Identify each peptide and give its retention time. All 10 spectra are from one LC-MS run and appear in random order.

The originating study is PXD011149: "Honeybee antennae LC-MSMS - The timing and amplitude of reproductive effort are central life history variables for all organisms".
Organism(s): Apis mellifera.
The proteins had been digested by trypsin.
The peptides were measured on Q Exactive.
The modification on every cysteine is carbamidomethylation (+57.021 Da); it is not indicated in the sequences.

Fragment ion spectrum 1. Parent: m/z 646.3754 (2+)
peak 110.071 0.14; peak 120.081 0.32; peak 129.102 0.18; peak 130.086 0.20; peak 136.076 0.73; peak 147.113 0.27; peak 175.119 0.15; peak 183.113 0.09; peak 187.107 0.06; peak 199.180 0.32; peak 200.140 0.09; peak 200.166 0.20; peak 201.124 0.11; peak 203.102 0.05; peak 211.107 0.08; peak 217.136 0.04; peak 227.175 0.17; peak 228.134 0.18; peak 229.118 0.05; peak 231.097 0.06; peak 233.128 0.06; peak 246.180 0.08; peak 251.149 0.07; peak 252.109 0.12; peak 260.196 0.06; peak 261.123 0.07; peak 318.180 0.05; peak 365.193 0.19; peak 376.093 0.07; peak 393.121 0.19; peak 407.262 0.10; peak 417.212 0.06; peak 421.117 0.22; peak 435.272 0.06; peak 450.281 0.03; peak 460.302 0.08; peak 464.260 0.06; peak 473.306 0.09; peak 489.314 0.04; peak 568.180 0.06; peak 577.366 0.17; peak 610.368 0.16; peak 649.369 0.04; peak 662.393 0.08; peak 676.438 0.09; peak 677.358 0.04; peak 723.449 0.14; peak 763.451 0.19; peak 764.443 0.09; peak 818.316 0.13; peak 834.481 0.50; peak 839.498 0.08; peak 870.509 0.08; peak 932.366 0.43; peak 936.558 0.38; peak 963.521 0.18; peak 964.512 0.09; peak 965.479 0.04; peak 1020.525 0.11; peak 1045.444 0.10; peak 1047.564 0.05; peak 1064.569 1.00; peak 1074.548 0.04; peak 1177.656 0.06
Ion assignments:
  120.08 imm F
  129.10 y1-18
  130.09 y1-17
  136.08 imm Y
  147.11 y1
  200.14 a2
  211.11 b2-17
  228.13 b2
  260.20 y2
  318.18 int. GIF
  407.26 y3
  417.21 int. PYVG
  577.37 y5
  676.44 y6
  839.50 y7
  936.56 y8
Call: LNQPYVGIFLK
Posterior probability: 99%
Other possibilities: none
RT (min): 64.1

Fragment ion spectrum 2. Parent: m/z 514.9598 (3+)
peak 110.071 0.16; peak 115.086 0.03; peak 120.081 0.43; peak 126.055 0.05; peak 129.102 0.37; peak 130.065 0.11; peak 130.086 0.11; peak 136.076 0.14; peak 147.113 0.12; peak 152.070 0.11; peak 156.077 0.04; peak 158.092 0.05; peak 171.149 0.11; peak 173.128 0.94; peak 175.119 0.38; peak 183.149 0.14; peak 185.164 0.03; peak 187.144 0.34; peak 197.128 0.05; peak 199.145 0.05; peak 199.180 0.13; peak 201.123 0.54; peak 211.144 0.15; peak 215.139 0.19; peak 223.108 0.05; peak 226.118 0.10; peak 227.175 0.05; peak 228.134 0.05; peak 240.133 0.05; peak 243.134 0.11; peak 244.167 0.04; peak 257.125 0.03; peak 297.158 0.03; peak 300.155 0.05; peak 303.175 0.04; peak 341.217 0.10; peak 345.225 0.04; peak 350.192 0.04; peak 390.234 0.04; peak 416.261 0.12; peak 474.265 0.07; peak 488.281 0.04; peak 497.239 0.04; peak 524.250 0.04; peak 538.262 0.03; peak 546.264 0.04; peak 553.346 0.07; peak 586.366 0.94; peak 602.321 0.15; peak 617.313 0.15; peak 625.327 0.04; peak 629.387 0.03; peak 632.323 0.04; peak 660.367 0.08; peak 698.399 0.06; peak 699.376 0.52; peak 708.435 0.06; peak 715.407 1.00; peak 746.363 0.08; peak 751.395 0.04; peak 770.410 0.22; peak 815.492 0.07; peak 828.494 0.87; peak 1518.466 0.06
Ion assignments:
  120.08 imm F
  158.09 y1-17
  171.15 a2
  175.12 y1
  199.15 b2
  300.16 int. EGI
  345.23 y3
  350.19 y6^2
  474.27 y4
  602.32 y5
  660.37 b6
  699.38 y6
  770.41 y7
Call: VVLSNFLAPQEGIR
Posterior probability: 99%
Other possibilities: none
Likely co-fragmented peptide: SLLEGLLQR, charge 2, m/z 514.81; its peaks: b2 201.12, y2 303.18, y3 416.26, y5 586.37, y6 715.41, y7 828.49
RT (min): 63.7

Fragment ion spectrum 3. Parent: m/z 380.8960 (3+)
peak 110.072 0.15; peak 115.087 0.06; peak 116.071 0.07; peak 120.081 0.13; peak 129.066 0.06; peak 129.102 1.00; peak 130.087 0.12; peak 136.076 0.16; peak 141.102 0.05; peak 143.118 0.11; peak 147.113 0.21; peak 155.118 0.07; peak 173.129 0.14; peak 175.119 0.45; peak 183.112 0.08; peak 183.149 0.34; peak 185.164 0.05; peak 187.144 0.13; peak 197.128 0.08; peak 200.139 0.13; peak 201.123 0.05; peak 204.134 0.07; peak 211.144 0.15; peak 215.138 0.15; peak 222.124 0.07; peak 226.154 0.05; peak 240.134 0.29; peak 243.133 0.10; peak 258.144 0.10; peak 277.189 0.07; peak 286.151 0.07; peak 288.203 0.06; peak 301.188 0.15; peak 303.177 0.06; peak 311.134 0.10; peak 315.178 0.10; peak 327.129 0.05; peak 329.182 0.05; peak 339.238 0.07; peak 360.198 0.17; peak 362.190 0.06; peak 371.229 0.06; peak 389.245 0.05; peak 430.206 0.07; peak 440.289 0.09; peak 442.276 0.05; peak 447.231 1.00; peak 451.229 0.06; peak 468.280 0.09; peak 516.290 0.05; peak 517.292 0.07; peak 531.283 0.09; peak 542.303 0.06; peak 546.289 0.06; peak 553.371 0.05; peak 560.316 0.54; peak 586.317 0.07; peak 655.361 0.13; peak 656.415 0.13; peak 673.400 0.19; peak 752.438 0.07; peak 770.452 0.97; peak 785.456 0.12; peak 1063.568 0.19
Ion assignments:
  173.13 int. LS-28
  175.12 y1
  183.11 int. LS-18
  183.15 int. PI-28
  201.12 int. LS
  211.14 int. PI
  215.14 a2
  226.15 int. KP
  240.13 int. EK-18
  243.13 b2
  258.14 int. EK
  286.15 y2-17
  303.18 y2
  339.24 int. KPI
  360.20 y3
  371.23 b3
  430.21 y4-17
  440.29 a4
  447.23 y4
  468.28 b4
  542.30 y5-18
  560.32 y5
  673.40 y6
  752.44 y7-18
  770.45 y7
Call: IEKPILSGQR
Posterior probability: 99%
Other possibilities: none
RT (min): 11.9

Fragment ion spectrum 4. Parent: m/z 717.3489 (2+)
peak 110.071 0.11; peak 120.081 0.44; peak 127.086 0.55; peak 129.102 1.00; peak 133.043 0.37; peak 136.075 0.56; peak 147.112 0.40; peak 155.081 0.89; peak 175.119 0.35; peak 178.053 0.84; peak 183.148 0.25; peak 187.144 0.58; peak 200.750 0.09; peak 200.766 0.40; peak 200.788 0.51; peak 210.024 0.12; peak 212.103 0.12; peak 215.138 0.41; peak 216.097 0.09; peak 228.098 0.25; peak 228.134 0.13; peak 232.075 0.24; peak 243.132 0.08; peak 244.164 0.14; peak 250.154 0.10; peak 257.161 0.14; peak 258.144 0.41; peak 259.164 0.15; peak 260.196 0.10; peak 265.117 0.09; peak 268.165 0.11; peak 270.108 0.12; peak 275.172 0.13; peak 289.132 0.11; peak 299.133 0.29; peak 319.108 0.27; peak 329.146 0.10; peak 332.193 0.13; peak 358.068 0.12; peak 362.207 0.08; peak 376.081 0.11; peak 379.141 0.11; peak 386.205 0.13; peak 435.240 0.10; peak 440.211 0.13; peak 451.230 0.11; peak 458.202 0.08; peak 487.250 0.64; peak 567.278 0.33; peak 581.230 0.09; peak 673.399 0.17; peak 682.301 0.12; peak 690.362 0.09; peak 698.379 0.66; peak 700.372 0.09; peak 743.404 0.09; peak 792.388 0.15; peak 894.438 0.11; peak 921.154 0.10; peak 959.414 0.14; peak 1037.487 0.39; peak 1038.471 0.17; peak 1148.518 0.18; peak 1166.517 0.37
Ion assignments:
  127.09 a2
  129.10 y1-18
  136.08 imm Y
  147.11 y1
  155.08 b2
  228.13 int. GGI
  250.15 b3-18
  257.16 y2-18
  258.14 y2-17
  268.17 b3
  275.17 y2
  386.21 y3-18
  567.28 y4
  682.30 y5
  1037.49 y10
  1148.52 y11-18
Call: GPIEGGGIADYEQK
Posterior probability: 99%
Other possibilities: none
RT (min): 24.6

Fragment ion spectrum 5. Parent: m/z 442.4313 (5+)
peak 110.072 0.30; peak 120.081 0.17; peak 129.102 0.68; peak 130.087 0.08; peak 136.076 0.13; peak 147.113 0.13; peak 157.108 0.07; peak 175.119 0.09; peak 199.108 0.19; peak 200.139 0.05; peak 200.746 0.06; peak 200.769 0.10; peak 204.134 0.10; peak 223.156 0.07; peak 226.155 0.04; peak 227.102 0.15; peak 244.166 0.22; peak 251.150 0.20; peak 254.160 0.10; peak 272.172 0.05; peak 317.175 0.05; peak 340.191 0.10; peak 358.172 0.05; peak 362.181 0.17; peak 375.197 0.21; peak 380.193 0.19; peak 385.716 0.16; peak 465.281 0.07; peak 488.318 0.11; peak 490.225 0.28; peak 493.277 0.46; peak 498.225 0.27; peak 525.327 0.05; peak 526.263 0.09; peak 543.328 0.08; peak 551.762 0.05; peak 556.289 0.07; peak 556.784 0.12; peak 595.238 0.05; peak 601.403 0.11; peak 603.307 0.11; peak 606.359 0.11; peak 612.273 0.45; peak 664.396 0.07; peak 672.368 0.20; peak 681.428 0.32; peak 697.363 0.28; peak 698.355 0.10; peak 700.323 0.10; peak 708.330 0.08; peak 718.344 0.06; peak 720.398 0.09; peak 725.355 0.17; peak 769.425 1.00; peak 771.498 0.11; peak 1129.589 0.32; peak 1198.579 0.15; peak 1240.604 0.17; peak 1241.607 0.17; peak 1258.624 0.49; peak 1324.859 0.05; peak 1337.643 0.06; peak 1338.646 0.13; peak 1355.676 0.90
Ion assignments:
  120.08 imm F
  157.11 y1-18
  175.12 y1
  254.16 b2
  272.17 y2
  498.23 b4
  525.33 y4
  556.29 y9-18^2
  556.78 y9-17^2
  595.24 b5-17
  612.27 b5
  664.40 y5-17
  681.43 y5
  697.36 a6
  708.33 b6-17
  725.36 b6
  1129.59 y9
  1240.60 y10-18
  1241.61 y10-17
  1258.62 y10
  1338.65 y11-17
  1355.68 y11
Call: RPEDNLKPEGEFDRPRPR
Posterior probability: 99%
Other possibilities: none
Likely co-fragmented peptide: HLELLNLDGNGK, charge 3, m/z 441.57; its peaks: y1 147.11, y2 204.13, b2 251.15, y4 375.20, b3 380.19, y5 490.23, b4 493.28, y6 603.31, b5 606.36, b6 720.40
RT (min): 46.6

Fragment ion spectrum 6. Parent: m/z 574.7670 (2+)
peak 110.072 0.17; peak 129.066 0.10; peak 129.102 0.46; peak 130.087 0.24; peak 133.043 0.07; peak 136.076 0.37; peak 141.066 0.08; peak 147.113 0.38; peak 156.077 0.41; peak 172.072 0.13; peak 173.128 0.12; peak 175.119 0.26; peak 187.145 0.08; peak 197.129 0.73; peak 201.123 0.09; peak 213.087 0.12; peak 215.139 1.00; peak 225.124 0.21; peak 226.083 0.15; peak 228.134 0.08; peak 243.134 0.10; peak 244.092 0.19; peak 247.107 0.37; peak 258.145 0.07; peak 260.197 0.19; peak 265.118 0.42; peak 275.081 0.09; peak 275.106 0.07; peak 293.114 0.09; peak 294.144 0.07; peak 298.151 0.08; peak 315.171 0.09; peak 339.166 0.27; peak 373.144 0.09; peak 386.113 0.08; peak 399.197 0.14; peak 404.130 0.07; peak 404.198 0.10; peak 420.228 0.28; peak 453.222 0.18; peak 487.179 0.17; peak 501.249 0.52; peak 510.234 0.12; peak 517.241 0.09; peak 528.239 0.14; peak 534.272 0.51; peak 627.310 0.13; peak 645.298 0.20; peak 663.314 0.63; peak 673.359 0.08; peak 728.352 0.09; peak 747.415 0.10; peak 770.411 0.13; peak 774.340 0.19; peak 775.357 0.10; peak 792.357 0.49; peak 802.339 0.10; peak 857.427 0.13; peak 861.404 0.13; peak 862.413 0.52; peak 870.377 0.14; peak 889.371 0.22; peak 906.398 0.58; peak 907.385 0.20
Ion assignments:
  129.10 y1-18
  130.09 y1-17
  133.04 imm C(cam)
  147.11 y1
  215.14 a2
  225.12 b2-18
  226.08 int. NE-18
  228.13 int. LN
  243.13 b2
  244.09 int. NE
  260.20 y2
  275.08 int. NC
  339.17 b3-18
  420.23 y3
  487.18 int. NEEN
  517.24 y4-17
  534.27 y4
  645.30 y5-18
  663.31 y5
  774.34 y6-18
  792.36 y6
  889.37 y7-17
  906.40 y7
Call: ELNEENCLK
Posterior probability: 99%
Other possibilities: none
Likely co-fragmented peptide: EYETVETAAH, charge 2, m/z 575.26; its peaks: y1 156.08, b2 293.11, y3 298.15, y4 399.20, y5 528.24, y6 627.31
RT (min): 12.2

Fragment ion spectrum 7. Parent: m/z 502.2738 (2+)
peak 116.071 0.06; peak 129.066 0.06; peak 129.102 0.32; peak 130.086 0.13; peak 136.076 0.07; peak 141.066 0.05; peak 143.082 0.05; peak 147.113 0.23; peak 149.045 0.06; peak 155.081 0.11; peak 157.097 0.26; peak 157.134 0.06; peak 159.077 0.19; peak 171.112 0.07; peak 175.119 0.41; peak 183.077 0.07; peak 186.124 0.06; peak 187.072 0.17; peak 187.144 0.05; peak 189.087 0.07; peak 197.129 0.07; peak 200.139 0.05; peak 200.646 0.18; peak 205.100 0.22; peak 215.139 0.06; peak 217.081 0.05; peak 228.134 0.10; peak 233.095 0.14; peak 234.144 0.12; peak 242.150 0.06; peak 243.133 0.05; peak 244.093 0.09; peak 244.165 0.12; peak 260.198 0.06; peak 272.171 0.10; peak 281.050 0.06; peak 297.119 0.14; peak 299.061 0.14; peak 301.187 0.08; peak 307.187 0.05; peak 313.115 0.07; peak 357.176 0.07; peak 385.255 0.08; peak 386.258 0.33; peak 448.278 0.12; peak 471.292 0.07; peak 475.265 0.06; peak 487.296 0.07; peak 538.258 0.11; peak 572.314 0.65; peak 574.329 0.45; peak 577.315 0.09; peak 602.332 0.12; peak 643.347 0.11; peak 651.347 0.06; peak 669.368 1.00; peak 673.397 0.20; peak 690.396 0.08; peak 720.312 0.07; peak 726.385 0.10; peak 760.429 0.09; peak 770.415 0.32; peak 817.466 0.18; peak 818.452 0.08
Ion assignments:
  129.10 y1-18
  130.09 y1-17
  147.11 y1
  183.08 b2-17
  234.14 y2
  297.12 b3-17
  357.18 int. NLE
  448.28 y4
  538.26 b5-18
  577.32 y5
  651.35 b6-18
  669.37 b6
  690.40 y6
  770.42 b7
Call: QANLELTSK
Posterior probability: 99%
Other possibilities: none
Likely co-fragmented peptide: DAGSVSALQR, charge 2, m/z 502.26; its peaks: y1 175.12, b2 187.07, b3 244.09, y4 487.30, y5 574.33, y6 673.40, y7 760.43
RT (min): 12.4

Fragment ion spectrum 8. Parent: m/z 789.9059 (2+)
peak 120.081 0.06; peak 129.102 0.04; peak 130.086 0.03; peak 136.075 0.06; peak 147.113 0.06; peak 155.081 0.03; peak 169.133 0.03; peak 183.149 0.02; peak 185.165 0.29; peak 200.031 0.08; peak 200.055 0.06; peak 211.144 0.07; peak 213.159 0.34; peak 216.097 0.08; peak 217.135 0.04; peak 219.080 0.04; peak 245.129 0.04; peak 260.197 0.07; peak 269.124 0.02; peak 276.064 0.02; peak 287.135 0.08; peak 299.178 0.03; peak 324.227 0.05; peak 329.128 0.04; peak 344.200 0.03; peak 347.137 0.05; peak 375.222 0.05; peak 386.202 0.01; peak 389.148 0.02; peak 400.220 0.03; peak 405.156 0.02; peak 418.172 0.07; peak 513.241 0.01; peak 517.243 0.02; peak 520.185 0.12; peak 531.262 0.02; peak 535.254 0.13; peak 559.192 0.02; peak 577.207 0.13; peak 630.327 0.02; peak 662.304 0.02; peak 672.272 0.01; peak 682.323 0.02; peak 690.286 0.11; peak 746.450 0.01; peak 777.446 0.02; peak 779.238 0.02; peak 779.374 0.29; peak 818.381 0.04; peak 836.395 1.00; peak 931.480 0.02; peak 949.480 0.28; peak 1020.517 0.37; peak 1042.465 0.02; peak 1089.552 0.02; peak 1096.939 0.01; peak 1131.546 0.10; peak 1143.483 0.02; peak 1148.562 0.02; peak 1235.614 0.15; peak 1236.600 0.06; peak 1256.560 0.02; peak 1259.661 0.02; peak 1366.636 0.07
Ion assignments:
  120.08 imm F
  129.10 y1-18
  130.09 y1-17
  147.11 y1
  155.08 int. GP
  185.17 a2
  213.16 b2
  216.10 int. SQ
  217.14 int. LM-28
  219.08 int. MS
  245.13 int. LM
  260.20 y2
  269.12 int. SQA-18
  276.06 int. CD
  287.14 int. SQA
  329.13 int. MSQ-18
  344.20 b3
  347.14 int. MSQ
  375.22 y3
  389.15 int. CDL
  400.22 int. SQAI
  405.16 int. PFC
  418.17 int. MSQA
  517.24 y4-18
  520.19 int. PFCD
  535.25 y4
  630.33 b6
  682.32 y5
  779.37 y6
  818.38 y7-18
  836.40 y7
  949.48 y8
  1020.52 y9
  1131.55 y10-17
  1235.61 y11
  1366.64 y12
Call: VLMSQAIGPFCDLK
Posterior probability: 99%
Other possibilities: none
RT (min): 65.3

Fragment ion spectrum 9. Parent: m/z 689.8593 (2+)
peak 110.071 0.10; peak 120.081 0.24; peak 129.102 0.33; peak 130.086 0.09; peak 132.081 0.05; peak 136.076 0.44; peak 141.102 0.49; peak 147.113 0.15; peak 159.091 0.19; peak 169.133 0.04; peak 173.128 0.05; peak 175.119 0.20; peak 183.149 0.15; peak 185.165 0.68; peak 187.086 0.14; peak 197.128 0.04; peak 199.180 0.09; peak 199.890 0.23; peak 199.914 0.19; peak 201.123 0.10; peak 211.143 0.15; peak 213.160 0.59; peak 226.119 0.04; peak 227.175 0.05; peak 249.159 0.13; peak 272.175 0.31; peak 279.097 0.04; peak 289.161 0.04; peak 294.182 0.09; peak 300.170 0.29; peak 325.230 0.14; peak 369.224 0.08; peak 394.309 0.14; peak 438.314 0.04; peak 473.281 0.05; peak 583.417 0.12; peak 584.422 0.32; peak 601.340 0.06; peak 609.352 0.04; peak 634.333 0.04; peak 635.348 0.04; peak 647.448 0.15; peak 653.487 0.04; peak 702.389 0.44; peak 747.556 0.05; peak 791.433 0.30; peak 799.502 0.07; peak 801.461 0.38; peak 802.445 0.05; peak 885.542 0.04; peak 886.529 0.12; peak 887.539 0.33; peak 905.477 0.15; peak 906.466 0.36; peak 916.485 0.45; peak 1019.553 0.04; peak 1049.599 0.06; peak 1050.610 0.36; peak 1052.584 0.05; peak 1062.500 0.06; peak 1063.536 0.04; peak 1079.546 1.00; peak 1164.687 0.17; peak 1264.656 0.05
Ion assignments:
  136.08 imm Y
  159.09 imm W
  175.12 y1
  272.18 a2
  289.16 y2
  300.17 b2
  473.28 y4
  601.34 y5
  702.39 y6
  801.46 y7
  916.49 y8
  1079.55 y9
Call: LWYDVTQAINR
Posterior probability: 99%
Other possibilities: none
RT (min): 61.8

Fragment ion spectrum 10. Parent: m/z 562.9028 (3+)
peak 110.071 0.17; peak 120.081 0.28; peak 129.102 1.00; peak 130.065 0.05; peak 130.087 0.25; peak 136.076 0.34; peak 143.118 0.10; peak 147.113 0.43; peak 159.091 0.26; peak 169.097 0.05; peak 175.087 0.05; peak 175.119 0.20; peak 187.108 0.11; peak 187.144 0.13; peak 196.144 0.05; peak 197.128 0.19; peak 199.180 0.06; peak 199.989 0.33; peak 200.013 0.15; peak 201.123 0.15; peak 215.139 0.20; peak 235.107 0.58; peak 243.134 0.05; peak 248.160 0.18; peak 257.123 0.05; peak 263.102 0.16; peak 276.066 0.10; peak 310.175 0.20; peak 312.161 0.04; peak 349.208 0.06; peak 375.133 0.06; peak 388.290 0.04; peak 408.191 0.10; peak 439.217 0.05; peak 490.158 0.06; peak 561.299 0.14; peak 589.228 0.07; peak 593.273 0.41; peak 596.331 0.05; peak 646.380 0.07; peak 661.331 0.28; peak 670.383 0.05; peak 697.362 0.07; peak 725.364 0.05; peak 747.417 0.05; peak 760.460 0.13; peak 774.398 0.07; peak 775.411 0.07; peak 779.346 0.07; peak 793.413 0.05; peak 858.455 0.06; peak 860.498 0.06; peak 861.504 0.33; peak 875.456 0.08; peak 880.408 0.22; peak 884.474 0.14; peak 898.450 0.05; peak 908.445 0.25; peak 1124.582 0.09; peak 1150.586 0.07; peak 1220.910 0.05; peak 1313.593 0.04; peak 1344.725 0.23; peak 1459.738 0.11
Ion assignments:
  129.10 y1-18
  130.09 y1-17
  147.11 y1
  159.09 imm W
  248.16 y2
  375.13 b3
  408.19 y3
  490.16 int. CDVD
  589.23 b5
  593.27 y5
  779.35 y6
Call: VCDVDMSTWGQCTK
Posterior probability: 99%
Other possibilities: none
RT (min): 35.2